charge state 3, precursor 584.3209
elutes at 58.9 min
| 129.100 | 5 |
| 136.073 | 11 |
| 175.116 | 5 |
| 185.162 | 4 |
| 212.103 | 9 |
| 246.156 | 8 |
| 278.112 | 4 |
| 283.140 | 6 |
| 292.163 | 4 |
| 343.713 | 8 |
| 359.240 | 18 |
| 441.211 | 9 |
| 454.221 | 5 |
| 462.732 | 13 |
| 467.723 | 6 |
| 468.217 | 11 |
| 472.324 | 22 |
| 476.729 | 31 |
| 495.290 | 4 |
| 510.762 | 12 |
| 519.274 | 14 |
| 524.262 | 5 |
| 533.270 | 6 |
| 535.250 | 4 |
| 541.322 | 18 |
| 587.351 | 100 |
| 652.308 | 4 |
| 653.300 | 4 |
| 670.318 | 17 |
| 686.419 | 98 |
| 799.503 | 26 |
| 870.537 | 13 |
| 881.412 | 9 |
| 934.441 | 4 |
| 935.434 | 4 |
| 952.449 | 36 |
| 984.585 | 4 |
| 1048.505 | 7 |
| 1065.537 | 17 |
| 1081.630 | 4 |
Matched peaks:
m/z 587.351: y_5
m/z 686.419: y_6
m/z 952.449: b_8
m/z 476.729: b_8 2+
m/z 799.503: y_7
m/z 472.324: y_4
m/z 541.322: y_10 2+
m/z 359.240: y_3
m/z 1065.537: b_9
m/z 670.318: b_5
m/z 870.537: y_8
m/z 468.217: b_8-NH3 2+
m/z 136.073: imm(Y)
m/z 441.211: b_7 2+
m/z 212.103: int PN
m/z 881.412: b_7
m/z 343.713: y_6 2+
m/z 246.156: y_2
m/z 1048.505: b_9-NH3
m/z 533.270: b_9 2+
m/z 283.140: int PNA
m/z 467.723: b_8-H2O 2+
m/z 524.262: b_9-H2O 2+
m/z 175.116: y_1
m/z 984.585: y_9
m/z 652.308: b_5-H2O
m/z 292.163: b_2
m/z 495.290: int PNALV
m/z 1081.630: y_10
m/z 278.112: int NY
m/z 934.441: b_8-H2O
Proposed sequence: YKNYTPNALVDLIAR, almost certain
PTMs: none; Chemical formula: C80H127N21O23; Calculated monoisotopic mass: 1749.9414 Da; Precursor mass error: -0.3 ppm; Share of listed intensity explained: 89%; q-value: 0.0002; Protein: Elongator complex protein 3 (elp3, O14023); Taxon: Schizosaccharomyces pombe; Neutral mass: 1749.941 Da; Order taken from the database: Y1-K2, N3-T5

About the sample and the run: The sample was prepared from Schizosaccharomyces pombe. The study asks which proteins associate with the essential fission yeast G-patch protein Cwf28, to place it within the spliceosome. Native Cwf28-containing complexes were isolated by tandem affinity purification from a TAP-tagged strain and identified by LC-MS/MS. Two biological replicates were each measured in technical duplicate, with no control pulldown. The sample was digested using trypsin. The measurements used LTQ Orbitrap Elite as the mass spectrometer and HCD for fragmentation.